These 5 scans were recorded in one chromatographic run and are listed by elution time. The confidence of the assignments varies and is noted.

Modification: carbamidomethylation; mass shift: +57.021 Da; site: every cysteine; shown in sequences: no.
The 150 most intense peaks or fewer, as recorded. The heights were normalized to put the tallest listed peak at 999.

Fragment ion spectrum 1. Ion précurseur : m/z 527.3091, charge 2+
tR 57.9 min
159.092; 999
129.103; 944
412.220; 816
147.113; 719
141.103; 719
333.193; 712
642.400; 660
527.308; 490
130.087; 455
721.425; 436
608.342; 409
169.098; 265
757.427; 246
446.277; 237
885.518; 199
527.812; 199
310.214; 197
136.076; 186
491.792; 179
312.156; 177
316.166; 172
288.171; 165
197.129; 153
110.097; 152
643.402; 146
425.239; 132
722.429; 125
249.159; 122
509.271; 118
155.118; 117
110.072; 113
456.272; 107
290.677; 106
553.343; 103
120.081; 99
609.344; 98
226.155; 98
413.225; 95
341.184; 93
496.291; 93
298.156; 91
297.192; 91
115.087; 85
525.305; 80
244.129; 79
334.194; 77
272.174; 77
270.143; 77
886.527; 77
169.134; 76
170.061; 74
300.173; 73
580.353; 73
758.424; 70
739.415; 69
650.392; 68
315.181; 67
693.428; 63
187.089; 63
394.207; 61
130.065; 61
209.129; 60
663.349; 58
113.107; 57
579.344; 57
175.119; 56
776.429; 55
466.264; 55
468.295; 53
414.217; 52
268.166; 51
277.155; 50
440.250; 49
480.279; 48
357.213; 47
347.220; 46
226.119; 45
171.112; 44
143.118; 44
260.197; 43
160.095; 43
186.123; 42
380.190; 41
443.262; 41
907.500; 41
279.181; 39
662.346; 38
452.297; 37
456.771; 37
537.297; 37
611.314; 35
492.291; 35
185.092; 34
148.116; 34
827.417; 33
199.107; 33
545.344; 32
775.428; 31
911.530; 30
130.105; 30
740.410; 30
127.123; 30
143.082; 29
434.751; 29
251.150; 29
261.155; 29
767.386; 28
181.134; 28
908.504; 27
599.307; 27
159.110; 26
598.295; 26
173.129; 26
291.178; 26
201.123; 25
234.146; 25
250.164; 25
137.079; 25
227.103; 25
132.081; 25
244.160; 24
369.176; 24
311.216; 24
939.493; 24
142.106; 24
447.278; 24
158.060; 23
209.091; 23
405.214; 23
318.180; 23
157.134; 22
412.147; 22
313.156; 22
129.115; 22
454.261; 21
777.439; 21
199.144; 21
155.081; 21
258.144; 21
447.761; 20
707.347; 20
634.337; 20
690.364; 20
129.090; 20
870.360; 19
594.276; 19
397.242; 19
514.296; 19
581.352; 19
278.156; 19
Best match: [Delta:H(2)C(2)]-AAKDPVLWK
Estimated probability: 0.70
What each peak is:
147.113  y1
333.193  y2
446.277  y3
545.344  y4
642.400  y5
757.427  y6
885.518  y7
443.262  y7(2+)
169.098  b2
297.192  b3
412.220  b4
509.271  b5
608.342  b6
721.425  b7
907.500  b8
454.261  b8(2+)
129.103  y1-18
130.087  y1-17
315.181  y2-18
316.166  y2-17
739.415  y6-18
434.751  y7-17(2+)
279.181  b3-18
394.207  b4-18
141.103  a2
693.428  a7
527.308  parent(2+)
169.134  int PV-28
197.129  int PV
244.129  int KD
272.174  int LW-28
300.173  int LW
310.214  int PVL
312.156  int DPV
341.184  int KDP
425.239  int DPVL
440.250  int KDPV
496.291  int PVLW
159.092  imm W
142.106  a2+i
148.116  y1+i
160.095  imm W+i
311.216  int PVL+i
313.156  int DPV+i
334.194  y2+i
413.225  b4+i
447.278  y3+i
527.812  parent(2+)+i
609.344  b6+i
643.402  y5+i
722.429  b7+i
758.424  y6+i
886.527  y7+i
908.504  b8+i

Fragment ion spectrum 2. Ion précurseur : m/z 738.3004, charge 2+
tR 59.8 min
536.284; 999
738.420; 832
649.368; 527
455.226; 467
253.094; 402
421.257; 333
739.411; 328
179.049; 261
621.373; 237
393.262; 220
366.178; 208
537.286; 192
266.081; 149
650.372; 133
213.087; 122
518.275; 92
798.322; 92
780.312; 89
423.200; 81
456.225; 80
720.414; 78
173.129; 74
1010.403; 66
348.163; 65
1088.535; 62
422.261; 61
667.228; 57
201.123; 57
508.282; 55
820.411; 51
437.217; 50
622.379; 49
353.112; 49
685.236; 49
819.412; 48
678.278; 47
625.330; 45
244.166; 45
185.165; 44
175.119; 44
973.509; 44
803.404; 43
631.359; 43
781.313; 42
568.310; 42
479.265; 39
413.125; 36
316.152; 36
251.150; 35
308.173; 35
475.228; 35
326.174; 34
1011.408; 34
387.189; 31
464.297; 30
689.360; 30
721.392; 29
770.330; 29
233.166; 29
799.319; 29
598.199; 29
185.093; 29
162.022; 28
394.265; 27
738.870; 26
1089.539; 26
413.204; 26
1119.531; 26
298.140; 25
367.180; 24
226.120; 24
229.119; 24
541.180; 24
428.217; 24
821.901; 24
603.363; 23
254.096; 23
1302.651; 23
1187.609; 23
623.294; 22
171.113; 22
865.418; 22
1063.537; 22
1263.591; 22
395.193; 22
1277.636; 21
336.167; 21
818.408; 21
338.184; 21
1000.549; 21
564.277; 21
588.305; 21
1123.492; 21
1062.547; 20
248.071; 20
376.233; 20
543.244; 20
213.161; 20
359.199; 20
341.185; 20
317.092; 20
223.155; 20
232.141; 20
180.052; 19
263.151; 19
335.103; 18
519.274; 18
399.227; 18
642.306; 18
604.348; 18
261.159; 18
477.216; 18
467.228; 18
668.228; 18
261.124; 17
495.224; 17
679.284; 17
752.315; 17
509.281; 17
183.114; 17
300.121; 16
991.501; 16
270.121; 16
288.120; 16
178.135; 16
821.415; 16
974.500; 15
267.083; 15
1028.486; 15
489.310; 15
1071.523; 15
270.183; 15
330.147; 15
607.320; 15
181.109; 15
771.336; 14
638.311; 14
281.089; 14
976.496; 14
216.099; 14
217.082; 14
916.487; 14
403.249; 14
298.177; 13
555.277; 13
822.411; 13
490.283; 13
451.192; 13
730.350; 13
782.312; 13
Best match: N[Deamidated]HCQGSLPDISSC
Estimated probability: 0.98
What each peak is:
179.049  y1
266.081  y2
353.112  y3
678.278  y6
253.094  b2
413.125  b3
541.180  b4
598.199  b5
685.236  b6
798.322  b7
1010.403  b9
1123.492  b10
248.071  y2-18
335.103  y3-18
667.228  b6-18
780.312  b7-18
770.330  a7
298.140  int DIS-18
298.177  int SLP
316.152  int DIS
326.174  int LPD
413.204  int SLPD
180.052  y1+i
254.096  b2+i
267.083  y2+i
668.228  b6-18+i
679.284  y6+i
771.336  a7+i
781.313  b7-18+i
782.312  b7-18+2i
799.319  b7+i
1011.408  b9+i

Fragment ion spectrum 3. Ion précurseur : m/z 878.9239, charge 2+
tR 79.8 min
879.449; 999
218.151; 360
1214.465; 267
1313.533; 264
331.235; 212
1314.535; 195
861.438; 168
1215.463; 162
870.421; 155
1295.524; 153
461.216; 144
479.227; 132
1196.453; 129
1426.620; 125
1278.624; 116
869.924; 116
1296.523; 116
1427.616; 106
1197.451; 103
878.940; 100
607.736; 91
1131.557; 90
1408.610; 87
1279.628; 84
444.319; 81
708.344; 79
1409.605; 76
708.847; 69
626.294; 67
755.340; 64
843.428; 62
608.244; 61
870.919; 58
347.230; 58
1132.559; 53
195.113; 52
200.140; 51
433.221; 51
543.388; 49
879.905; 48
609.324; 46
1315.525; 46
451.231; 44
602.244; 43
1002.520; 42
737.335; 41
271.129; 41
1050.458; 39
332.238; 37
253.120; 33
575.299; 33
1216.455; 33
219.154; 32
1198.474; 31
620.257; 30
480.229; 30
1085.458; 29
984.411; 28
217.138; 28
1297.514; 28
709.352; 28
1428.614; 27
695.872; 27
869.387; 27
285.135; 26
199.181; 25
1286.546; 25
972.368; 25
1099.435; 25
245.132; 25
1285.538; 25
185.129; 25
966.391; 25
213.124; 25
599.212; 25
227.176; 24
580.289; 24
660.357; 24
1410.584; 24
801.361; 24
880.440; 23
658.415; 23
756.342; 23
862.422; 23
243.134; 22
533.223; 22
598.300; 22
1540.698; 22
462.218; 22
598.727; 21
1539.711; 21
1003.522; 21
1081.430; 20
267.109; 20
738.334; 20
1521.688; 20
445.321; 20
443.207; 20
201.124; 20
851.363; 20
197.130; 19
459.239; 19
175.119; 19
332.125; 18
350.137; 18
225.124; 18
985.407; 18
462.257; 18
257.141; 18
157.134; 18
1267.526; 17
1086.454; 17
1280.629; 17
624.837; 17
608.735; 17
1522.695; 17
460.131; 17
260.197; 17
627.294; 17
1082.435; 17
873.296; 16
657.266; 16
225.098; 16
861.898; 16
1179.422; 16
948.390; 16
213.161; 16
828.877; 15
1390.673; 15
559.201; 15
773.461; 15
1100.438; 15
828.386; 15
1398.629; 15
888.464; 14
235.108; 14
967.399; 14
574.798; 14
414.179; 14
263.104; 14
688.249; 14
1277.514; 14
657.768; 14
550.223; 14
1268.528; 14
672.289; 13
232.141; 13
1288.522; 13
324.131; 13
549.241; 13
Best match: [Acetyl]-LGEHFENDDDVIIAK
Estimated probability: 0.60
What each peak is:
218.151  y2
331.235  y3
444.319  y4
543.388  y5
658.415  y6
888.464  y8
1002.520  y9
1131.557  y10
1278.624  y11
708.344  y12(2+)
213.124  b2
479.227  b4
626.294  b5
755.340  b6
869.387  b7
984.411  b8
1099.435  b9
550.223  b9(2+)
1214.465  b10
607.736  b10(2+)
1313.533  b11
657.266  b11(2+)
1426.620  b12
1539.711  b13
200.140  y2-18
201.124  y2-17
195.113  b2-18
461.216  b4-18
737.335  b6-18
851.363  b7-18
966.391  b8-18
1081.430  b9-18
1196.453  b10-18
598.727  b10-18(2+)
1295.524  b11-18
1408.610  b12-18
1521.688  b13-18
185.129  a2
451.231  a4
598.300  a5
1285.538  a11
1398.629  a12
869.924  parent-18(2+)
870.421  parent-17(2+)
199.181  int II-28
213.161  int VI
227.176  int II
257.141  int HF-28
267.109  int EH
285.135  int HF
324.131  int GEH
414.179  int EHF
460.131  int NDDD
219.154  y2+i
332.238  y3+i
445.321  y4+i
462.218  b4-18+i
480.229  b4+i
608.244  b10(2+)+i
627.294  b5+i
657.768  b11(2+)+i
708.847  y12(2+)+i
709.352  y12(2+)+2i
738.334  b6-18+i
756.342  b6+i
870.919  parent-17(2+)+i
967.399  b8-18+i
985.407  b8+i
1003.522  y9+i
1082.435  b9-18+i
1100.438  b9+i
1132.559  y10+i
1197.451  b10-18+i
1215.463  b10+i
1279.628  y11+i
1280.629  y11+2i
1286.546  a11+i
1296.523  b11-18+i
1314.535  b11+i
1409.605  b12-18+i
1427.616  b12+i
1428.614  b12+2i
1522.695  b13-18+i

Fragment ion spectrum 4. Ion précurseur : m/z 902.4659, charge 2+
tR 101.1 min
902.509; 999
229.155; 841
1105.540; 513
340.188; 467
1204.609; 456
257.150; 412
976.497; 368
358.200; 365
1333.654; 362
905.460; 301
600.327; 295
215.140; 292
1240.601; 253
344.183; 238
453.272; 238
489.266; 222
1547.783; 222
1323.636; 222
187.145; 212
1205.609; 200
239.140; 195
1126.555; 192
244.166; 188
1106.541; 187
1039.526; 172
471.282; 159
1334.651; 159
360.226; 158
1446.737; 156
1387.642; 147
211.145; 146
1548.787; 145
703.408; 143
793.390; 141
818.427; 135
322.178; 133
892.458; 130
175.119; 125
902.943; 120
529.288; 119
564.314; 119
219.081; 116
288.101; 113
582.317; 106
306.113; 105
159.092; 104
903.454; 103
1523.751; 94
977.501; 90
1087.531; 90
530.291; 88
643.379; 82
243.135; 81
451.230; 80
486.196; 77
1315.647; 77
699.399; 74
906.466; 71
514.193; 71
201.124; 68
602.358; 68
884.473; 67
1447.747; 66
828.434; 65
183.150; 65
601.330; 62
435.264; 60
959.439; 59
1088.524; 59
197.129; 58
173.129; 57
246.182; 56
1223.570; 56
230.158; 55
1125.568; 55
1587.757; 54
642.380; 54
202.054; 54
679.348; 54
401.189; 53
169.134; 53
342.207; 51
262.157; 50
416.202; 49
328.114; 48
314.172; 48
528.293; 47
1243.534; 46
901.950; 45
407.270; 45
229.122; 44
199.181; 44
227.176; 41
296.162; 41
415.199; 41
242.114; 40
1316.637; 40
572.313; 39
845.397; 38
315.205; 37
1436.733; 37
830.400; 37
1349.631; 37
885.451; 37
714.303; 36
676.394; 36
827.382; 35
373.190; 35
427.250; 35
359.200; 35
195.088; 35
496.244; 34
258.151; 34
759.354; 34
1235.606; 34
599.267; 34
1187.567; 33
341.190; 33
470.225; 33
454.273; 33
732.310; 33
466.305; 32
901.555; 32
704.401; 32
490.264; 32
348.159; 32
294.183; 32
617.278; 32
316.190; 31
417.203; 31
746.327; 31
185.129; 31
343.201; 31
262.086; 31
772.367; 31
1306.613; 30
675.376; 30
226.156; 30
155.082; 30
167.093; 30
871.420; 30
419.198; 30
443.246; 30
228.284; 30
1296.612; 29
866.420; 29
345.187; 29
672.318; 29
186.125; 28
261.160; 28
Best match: [Acetyl]-TITLEVEASDTIENVK
Estimated probability: 0.80
What each peak is:
246.182  y2
360.226  y3
489.266  y4
602.358  y5
818.427  y7
905.460  y8
976.497  y9
1105.540  y10
1204.609  y11
1333.654  y12
1446.737  y13
1547.783  y14
257.150  b2
358.200  b3
471.282  b4
600.327  b5
699.399  b6
828.434  b7
343.201  y3-17
1087.531  y10-18
239.140  b2-18
340.188  b3-18
453.272  b4-18
582.317  b5-18
229.155  a2
187.145  int IT-28
197.129  int IT-18
215.140  int IT
243.135  int LE
344.183  int TLE
230.158  a2+i
258.151  b2+i
341.190  b3-18+i
345.187  int TLE+i
359.200  b3+i
454.273  b4-18+i
601.330  b5+i
906.466  y8+i
977.501  y9+i
1106.541  y10+i
1205.609  y11+i
1334.651  y12+i
1447.747  y13+i
1548.787  y14+i

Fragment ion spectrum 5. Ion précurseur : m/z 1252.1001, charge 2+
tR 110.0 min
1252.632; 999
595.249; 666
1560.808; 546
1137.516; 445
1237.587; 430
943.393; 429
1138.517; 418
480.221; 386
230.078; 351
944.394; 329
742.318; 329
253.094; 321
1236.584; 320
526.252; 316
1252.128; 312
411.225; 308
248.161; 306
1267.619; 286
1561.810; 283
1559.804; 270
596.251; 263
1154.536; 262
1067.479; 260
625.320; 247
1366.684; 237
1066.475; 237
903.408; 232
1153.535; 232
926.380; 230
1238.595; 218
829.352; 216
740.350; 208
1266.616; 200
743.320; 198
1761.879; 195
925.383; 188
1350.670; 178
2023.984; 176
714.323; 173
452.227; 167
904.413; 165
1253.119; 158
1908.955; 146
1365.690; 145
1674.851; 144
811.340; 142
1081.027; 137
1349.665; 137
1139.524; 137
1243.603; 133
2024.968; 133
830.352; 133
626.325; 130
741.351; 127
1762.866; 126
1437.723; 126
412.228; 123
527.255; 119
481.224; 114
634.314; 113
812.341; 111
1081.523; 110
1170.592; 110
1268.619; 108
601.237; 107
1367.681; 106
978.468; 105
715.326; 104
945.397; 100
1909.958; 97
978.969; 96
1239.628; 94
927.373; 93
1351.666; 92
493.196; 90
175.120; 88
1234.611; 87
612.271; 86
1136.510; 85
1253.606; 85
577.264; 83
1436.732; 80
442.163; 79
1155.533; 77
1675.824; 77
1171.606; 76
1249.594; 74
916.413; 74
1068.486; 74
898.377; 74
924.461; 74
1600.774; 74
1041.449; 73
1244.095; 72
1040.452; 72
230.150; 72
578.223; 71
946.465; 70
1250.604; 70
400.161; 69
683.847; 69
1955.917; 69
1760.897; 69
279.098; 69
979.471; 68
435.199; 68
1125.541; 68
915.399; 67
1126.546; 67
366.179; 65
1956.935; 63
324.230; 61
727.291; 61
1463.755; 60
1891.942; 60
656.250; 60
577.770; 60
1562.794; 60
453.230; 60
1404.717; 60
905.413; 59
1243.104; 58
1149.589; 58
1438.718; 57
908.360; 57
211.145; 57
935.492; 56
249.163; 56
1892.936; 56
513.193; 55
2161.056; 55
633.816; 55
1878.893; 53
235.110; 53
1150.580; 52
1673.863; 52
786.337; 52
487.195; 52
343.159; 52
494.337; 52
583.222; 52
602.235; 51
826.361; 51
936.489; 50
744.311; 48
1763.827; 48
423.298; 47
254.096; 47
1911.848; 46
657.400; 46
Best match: DNIHDFSNPLIVAYYDVDYTK with an M+1 precursor
Estimated probability: 0.99
What each peak is:
248.161  y2
411.225  y3
526.252  y4
625.320  y5
740.350  y6
903.408  y7
1066.475  y8
1137.516  y9
1236.584  y10
1349.665  y11
1559.804  y13
1673.863  y14
1760.897  y15
230.078  b2
343.159  b3
480.221  b4
595.249  b5
742.318  b6
829.352  b7
943.393  b8
1040.452  b9
1153.535  b10
577.264  b10(2+)
1266.616  b11
633.816  b11(2+)
1365.690  b12
1436.732  b13
230.150  y2-18
578.223  b5-17
811.340  b7-18
925.383  b8-18
1136.510  b10-17
1249.594  b11-17
452.227  a4
714.323  a6
915.399  a8
1125.541  a10
211.145  int PL
235.110  int FS
253.094  int HD
279.098  int YD
324.230  int PLI
366.179  int IHD
400.161  int HDF
423.298  int PLIV
442.163  int YYD
487.195  int HDFS
493.196  int YDVD
494.337  int PLIVA
657.400  int PLIVAY
249.163  y2+i
254.096  int HD+i
412.228  y3+i
453.230  a4+i
481.224  b4+i
527.255  y4+i
577.770  b10(2+)+i
596.251  b5+i
626.325  y5+i
634.314  b11(2+)+i
715.326  a6+i
741.351  y6+i
743.320  b6+i
812.341  b7-18+i
830.352  b7+i
904.413  y7+i
905.413  y7+2i
926.380  b8-18+i
944.394  b8+i
945.397  b8+2i
1041.449  b9+i
1067.479  y8+i
1068.486  y8+2i
1126.546  a10+i
1138.517  y9+i
1139.524  y9+2i
1154.536  b10+i
1155.533  b10+2i
1237.587  y10+i
1238.595  y10+2i
1250.604  b11-17+i
1267.619  b11+i
1268.619  b11+2i
1350.670  y11+i
1351.666  y11+2i
1366.684  b12+i
1367.681  b12+2i
1437.723  b13+i
1438.718  b13+2i
1560.808  y13+i
1561.810  y13+2i

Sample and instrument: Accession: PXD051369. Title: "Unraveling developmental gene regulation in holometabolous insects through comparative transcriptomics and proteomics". Taxonomy: Bombyx mori. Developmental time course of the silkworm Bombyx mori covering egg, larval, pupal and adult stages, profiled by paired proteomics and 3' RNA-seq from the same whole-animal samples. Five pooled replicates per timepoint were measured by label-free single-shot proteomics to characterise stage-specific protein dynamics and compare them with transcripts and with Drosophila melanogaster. Cryo-milled whole animals lysed in LDS/DTT, short NuPAGE gel run, in-gel trypsin digestion, C18 StageTips; 50 cm C18 nanoLC, Orbitrap Exploris 480, positive mode, top-20 DDA; MaxQuant LFQ. Experimental condition: material: whole animal; time: pupa, day 3 post-pupation; stage: pupa. Protein cleavage by trypsin. The spectra come from Orbitrap Exploris 480, and fragmentation was by HCD.